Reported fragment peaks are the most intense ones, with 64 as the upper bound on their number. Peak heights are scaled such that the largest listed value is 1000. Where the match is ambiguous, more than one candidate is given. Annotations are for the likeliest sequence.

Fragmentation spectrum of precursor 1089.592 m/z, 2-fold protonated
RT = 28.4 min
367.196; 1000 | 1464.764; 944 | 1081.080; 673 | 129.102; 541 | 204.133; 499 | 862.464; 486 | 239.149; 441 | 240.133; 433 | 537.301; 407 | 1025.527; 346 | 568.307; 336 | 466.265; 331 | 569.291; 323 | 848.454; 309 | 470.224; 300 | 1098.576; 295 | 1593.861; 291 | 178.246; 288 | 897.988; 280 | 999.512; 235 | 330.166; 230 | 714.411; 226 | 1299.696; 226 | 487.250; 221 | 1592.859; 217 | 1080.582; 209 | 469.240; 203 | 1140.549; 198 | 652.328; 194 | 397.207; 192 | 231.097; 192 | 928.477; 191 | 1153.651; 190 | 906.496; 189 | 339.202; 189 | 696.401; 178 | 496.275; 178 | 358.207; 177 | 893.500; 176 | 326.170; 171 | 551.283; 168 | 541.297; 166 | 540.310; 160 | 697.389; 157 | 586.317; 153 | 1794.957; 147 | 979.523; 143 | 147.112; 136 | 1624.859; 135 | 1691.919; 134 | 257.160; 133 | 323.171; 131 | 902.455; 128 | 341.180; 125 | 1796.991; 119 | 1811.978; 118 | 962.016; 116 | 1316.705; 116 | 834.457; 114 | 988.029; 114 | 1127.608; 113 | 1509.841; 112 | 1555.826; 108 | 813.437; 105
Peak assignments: 129.102 y1-H2O, 147.112 y1, 204.133 y2, 231.097 int(TE), 239.149 b2-H2O, 240.133 b2-NH3, 257.160 b2, 326.170 int(PID), 330.166 int(TEV), 341.180 b3-NH3, 358.207 b3, 367.196 y3, 397.207 int(PIDA), 466.265 y4, 469.240 b4-H2O, 470.224 b4-NH3, 487.250 b4, 496.275 int(PIDAV), 537.301 y5, 568.307 b5-H2O, 569.291 b5-NH3, 586.317 b5, 652.328 y6, 696.401 b6-H2O, 697.389 b6-NH3, 714.411 b6, 848.454 b15-NH3++, 862.464 y8, 893.500 b8-NH3, 897.988 b16-NH3++, 906.496 b16++, 988.029 b17++, 1025.527 y9, 1080.582 p-H2O++, 1081.080 p-NH3++, 1140.549 y10, 1153.651 b10, 1299.696 b11-NH3, 1316.705 b11, 1464.764 y13, 1592.859 y14, 1593.861 y14 13C, 1624.859 b14-NH3, 1691.919 y15, 1794.957 b16-NH3, 1811.978 b16
Suggested sequence: QKTEVKPVKDYPIDAVYGK [99%]
PTMs: none
Formula: C100H160N24O30
Monoisotopic mass: 2177.1732 Da
Neutral mass: 2177.169 Da

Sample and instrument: The biological material was derived from Prevotella intermedia ATCC 25611 = DSM 20706. Conditions of this sample: strain: ATCC 25611. Peptides were produced with trypsin as the protease. Acquisition instrument: Orbitrap Fusion Lumos.